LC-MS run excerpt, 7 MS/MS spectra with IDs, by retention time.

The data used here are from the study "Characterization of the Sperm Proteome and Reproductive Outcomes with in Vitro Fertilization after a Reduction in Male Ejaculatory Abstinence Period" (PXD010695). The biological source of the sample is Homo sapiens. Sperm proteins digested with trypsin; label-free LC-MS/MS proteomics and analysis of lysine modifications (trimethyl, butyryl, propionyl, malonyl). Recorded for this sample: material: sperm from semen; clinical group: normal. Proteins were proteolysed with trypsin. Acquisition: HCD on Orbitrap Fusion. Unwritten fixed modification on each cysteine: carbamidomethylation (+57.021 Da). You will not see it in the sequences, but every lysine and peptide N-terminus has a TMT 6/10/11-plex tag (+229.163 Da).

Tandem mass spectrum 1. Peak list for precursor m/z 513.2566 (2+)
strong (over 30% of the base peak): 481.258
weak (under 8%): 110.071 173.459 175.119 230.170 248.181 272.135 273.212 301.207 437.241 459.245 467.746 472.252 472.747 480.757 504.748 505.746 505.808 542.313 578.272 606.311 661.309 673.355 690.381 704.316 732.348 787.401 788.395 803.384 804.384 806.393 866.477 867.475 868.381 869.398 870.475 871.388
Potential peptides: {"AM(ox)GTMNR": "strong"}
Peaks accounted for:
- p-64^2, 481.258
- y(1), 175.119
- intact tag, 230.170
- b(4)-64, 542.313
- b(6)-64, 787.401
- b(5)-64, 673.355
- y(5), 578.272
- a(1), 273.212
- y(6)-64, 661.309
- y(2)-17, 272.135
- b(4), 606.311
- b(1), 301.207
- p-17^2, 504.748

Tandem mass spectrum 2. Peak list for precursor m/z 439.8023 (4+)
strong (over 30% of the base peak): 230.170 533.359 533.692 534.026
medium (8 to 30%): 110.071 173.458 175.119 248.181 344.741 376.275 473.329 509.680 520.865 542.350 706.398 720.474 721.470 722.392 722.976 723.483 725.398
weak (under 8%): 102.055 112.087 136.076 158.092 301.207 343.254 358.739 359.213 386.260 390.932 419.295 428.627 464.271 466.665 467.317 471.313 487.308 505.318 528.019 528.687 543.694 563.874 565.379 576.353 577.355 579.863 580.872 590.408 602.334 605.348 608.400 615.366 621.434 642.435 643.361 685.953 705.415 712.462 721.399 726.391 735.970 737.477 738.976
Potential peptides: {"EKPKLPK": "strong"}
Peaks accounted for:
- intact tag, 230.170
- y(2), 473.329
- y(1), 376.275
- y(5)^2, 520.865
- b(5)^3, 428.627
- b(2)^2, 358.739
- y(6)^3, 466.665
- b(1), 359.213
- b(4)^3, 390.932
- imm E, 102.055
- b(5)^2, 642.435

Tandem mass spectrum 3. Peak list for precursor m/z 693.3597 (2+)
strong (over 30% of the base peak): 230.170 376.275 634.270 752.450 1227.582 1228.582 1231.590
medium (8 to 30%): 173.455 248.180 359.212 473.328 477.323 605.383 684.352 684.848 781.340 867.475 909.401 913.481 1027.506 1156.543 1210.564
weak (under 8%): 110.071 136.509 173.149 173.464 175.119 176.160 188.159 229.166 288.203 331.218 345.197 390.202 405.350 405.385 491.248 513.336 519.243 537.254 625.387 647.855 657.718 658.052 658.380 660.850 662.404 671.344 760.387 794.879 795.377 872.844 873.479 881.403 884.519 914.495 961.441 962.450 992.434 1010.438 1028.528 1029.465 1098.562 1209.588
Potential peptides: {"ECDFQTK": "very strong"}
Peaks accounted for:
- intact tag, 230.170
- b(3), 634.270
- y(4), 752.450
- y(1), 376.275
- y(6), 1027.506
- b(1), 359.212
- y(2), 477.323
- p-17^2, 684.848
- b(5), 909.401
- p-18^2, 684.352
- b(4), 781.340
- y(5), 867.475
- y(3), 605.383
- b(2), 519.243
- b(6), 1010.438
- a(1), 331.218
- a(5), 881.403
- a(2), 491.248
- b(6)-18, 992.434

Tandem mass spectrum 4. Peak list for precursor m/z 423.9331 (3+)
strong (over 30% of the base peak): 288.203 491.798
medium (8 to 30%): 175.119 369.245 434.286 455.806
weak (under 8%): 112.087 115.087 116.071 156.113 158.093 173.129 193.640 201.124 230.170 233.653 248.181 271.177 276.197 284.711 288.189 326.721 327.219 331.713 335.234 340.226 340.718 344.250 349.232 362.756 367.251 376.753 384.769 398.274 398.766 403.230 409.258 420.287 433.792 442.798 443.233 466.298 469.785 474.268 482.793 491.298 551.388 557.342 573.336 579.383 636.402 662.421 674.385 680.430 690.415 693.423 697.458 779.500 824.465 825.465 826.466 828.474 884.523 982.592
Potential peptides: {"RPLTVADIR": "very strong"}
Peaks accounted for:
- y(2), 288.203
- b(7)^2, 491.798
- y(1), 175.119
- b(6)^2, 434.286
- b(4)-17, 680.430
- b(3)-17, 579.383
- y(4), 474.268
- y(2)-17, 271.177
- b(5)^2, 398.766
- y(5), 573.336
- y(6), 674.385
- b(4)^2, 349.232
- y(1)-17, 158.093
- intact tag, 230.170
- y(3), 403.230
- y(8), 884.523
- b(4)-17^2, 340.718
- imm R-17, 112.087
- int TV-28, 173.129
- b(2)-17^2, 233.653
- b(1)^2, 193.640
- b(7)-18^2, 482.793
- b(2)-17, 466.298
- int TV, 201.124
- b(7), 982.592
- b(4), 697.458
- b(4)-18^2, 340.226
- b(5)-17, 779.500

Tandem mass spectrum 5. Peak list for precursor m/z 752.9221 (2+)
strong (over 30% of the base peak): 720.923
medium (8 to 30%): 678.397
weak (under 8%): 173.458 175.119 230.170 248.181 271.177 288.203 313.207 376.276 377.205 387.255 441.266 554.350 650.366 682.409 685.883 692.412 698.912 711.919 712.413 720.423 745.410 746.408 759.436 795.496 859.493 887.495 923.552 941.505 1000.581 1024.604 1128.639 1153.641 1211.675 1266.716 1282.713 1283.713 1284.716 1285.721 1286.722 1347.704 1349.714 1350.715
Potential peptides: {"M(ox)QLQLQTELR": "strong"}
Peaks accounted for:
- p-64^2, 720.923
- y(2), 288.203
- intact tag, 230.170
- b(8)-64, 1153.641
- y(1), 175.119
- y(9), 1128.639
- b(4)-64, 682.409
- y(7), 887.495
- b(5)-64, 795.496
- y(8), 1000.581
- b(6)-64, 923.552
- b(4), 746.408
- b(2)-64, 441.266
- y(6), 759.436
- b(3)-64, 554.350
- y(2)-17, 271.177
- b(1), 377.205
- b(5), 859.493
- b(7)-64, 1024.604

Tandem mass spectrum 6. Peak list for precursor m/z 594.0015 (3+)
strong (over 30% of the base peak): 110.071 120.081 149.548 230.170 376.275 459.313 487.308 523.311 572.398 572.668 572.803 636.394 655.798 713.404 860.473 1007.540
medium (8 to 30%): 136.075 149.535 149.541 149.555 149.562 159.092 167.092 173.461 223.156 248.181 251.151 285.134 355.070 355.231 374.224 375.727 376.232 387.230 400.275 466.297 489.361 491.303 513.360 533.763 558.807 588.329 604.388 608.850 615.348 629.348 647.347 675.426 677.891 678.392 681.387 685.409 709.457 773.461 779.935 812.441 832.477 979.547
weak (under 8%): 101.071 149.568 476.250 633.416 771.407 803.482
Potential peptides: {"GSIPEFFHIM(ox)K": "very strong"}
Peaks accounted for:
- b(7), 1007.540
- a(3), 459.313
- imm H, 110.071
- imm F, 120.081
- y(1), 376.275
- b(5), 713.404
- b(6), 860.473
- p-64^3, 572.668
- y(3)-64, 572.398
- b(3), 487.308
- intact tag, 230.170
- b(8)^2, 572.803
- y(2), 523.311
- y(3), 636.394
- y(4)-64, 709.457
- y(4)^2, 387.230
- y(8)-64^2, 615.348
- a(7), 979.547
- y(4)-64^2, 355.231
- a(6), 832.477
- b(9)^2, 629.348
- int HI, 251.151
- int HI-28, 223.156
- p-17^3, 588.329
- int FH, 285.134
- y(4), 773.461
- a(5), 685.409
- b(2), 374.224
- y(8)^2, 647.347

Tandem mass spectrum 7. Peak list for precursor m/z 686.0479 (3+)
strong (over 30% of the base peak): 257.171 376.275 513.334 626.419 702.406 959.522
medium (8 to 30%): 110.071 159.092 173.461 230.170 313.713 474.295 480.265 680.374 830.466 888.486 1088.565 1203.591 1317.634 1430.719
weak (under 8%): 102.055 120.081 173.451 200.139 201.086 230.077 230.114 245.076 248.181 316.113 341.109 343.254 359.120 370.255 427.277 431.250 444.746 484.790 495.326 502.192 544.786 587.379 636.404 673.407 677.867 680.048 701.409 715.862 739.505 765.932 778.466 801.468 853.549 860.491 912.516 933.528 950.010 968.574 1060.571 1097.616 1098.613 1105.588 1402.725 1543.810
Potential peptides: {"LMLDWAEDNLIHK": "very strong"}
Peaks accounted for:
- y(2), 513.334
- b(4), 702.406
- y(1), 376.275
- y(2)^2, 257.171
- y(3), 626.419
- b(6), 959.522
- b(5), 888.486
- b(9), 1317.634
- b(8), 1203.591
- intact tag, 230.170
- imm W, 159.092
- b(10), 1430.719
- imm H, 110.071
- y(3)^2, 313.713
- b(7), 1088.565
- p-17^3, 680.374
- b(2), 474.295
- b(1), 343.254
- b(3), 587.379
- b(11), 1543.810
- y(4), 739.505
- y(5)^2, 427.277
- int AE, 201.086
- y(6), 968.574
- int AED, 316.113
- y(6)^2, 484.790
- int EDN, 359.120
- y(2)-18, 495.326
- int ED, 245.076
- y(7)+i, 1098.613
- y(7), 1097.616
- a(10), 1402.725
- y(4)^2, 370.255
- y(9)^2, 677.867
- int DN, 230.077
- y(5), 853.549
- p-18^3, 680.048
- a(5), 860.491
- imm E, 102.055
- int EDN-18, 341.109
- int DWAE, 502.192
- a(7), 1060.571